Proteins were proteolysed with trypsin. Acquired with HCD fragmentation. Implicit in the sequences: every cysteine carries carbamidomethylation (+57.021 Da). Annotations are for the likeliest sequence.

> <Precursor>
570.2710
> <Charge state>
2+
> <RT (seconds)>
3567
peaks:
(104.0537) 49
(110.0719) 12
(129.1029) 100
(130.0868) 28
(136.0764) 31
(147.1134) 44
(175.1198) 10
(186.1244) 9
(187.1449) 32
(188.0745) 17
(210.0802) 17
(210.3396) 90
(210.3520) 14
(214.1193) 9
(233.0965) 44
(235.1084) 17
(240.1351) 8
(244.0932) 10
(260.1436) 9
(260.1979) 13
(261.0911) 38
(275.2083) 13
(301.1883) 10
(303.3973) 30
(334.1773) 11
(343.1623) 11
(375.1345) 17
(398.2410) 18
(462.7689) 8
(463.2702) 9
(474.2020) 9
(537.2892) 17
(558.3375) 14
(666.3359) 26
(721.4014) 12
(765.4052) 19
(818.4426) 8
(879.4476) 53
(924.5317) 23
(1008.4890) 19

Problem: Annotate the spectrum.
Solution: y1 = 147.1134; y2 = 275.2083; y4 = 537.2892; y5 = 666.3359; y6 = 765.4052; y7 = 879.4476; y8 = 1008.4890; b2 = 261.0911; b3 = 375.1345; b4 = 474.2020; y1-H2O = 129.1029; y1-NH3 = 130.0868; a2 = 233.0965; int(NV-CO) = 186.1244; int(NV) = 214.1193; int(EN) = 244.0932; int(MK) = 260.1436; int(ENV) = 343.1623; imm(M) = 104.0537

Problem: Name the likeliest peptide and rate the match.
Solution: MENVEMMKK
Match confidence: 99%

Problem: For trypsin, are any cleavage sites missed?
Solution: Missed cleavage count: 1; located after K8.